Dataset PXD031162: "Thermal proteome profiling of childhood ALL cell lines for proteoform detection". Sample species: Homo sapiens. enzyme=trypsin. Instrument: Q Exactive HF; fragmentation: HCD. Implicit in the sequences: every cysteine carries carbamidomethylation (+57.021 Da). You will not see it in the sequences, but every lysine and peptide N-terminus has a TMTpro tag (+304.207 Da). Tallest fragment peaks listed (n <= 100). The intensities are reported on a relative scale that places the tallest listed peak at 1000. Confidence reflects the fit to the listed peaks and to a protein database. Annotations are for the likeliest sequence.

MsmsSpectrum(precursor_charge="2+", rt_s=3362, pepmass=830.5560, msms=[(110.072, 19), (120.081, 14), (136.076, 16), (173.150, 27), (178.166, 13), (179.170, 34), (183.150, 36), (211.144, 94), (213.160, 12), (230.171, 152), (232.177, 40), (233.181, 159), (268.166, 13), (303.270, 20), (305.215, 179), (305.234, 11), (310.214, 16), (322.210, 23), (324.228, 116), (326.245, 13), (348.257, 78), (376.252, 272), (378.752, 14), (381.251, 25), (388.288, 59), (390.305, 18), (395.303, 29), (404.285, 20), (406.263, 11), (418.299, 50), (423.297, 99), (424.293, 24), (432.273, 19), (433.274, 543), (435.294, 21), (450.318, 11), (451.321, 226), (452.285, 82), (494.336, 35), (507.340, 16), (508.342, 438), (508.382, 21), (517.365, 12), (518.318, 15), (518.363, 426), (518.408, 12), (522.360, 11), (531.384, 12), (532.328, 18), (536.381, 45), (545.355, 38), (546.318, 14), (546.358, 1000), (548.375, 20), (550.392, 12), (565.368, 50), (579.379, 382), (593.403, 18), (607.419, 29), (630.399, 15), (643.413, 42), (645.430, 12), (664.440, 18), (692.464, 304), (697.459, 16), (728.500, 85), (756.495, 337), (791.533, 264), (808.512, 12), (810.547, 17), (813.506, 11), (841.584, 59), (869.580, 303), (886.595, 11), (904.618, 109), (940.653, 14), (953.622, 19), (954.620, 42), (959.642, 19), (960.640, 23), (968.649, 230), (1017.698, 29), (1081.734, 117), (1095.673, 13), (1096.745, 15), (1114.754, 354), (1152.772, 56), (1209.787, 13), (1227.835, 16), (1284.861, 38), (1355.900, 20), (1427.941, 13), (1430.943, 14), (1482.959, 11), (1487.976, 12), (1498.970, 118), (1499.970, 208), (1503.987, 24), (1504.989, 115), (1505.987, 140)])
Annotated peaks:
451.321 → y1
508.342 → y2
579.379 → y3
692.464 → y4
791.533 → y5
904.618 → y6
1017.698 → y7
1114.754 → y8
1227.835 → y9
1284.861 → y10
376.252 → b1
433.274 → b2
546.358 → b3
643.413 → b4
756.495 → b5
869.580 → b6
968.649 → b7
1081.734 → b8
1152.772 → b9
1209.787 → b10
348.257 → a1
518.363 → a3
728.500 → a5
841.584 → a6
940.653 → a7
183.150 → internal LP-CO
211.144 → internal LP
213.160 → internal IV
268.166 → internal GLP
324.228 → internal LPL
326.245 → internal LIV
381.251 → internal GLPL
423.297 → internal PLIV
536.381 → internal PLIVL
607.419 → internal PLIVLA
305.215 → cleaved tag
ID: AGLPLIVLAGK (99%)
PTMs: only the fixed ones
Molecular formula: C66[13C]14H140N14[15N]4O18
Calculated monoisotopic mass: 1659.0944 Da
Matched intensity: 75%
Backbone bonds with an ion: 10 of 10
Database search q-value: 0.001
Source protein: Cytoplasmic aconitate hydratase (ACO1, P21399)
Species: Homo sapiens
Measured neutral mass: 1659.097 Da
Cleavage: one end was not made by the enzyme